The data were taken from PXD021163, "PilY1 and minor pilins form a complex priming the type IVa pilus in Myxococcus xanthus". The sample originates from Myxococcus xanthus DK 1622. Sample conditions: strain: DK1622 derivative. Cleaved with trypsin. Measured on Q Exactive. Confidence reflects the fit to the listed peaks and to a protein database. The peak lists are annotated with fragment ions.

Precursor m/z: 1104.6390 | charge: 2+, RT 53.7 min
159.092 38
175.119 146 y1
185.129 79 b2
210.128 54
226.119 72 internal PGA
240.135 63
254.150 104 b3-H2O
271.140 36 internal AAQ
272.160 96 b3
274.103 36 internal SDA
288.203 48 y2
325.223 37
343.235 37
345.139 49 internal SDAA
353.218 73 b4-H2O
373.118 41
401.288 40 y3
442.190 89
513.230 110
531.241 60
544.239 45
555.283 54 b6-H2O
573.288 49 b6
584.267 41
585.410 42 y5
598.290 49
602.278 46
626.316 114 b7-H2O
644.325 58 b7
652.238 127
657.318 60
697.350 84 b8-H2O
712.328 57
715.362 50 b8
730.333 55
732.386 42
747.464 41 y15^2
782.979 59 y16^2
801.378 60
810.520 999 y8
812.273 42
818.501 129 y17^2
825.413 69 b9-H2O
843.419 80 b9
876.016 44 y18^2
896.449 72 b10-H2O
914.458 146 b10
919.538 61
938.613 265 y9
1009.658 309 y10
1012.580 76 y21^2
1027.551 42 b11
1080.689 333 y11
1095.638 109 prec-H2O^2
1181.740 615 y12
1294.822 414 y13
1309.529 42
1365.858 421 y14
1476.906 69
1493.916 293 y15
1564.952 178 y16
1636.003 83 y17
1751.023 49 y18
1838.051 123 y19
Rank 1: IASVSDAAQALTAAKPGAALLLR, 0.99
Chemical formula: C97H170N28O30; Theoretical neutral mass: 2207.2638 Da; Error: -0.1 ppm; Bond coverage: 18 of 22; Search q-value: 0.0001; Protein match: Protease DO family protein (MXAN_0934, Q1DDS8); Residues whose order the peaks leave open: I1-A2, P16-A18, A19-L20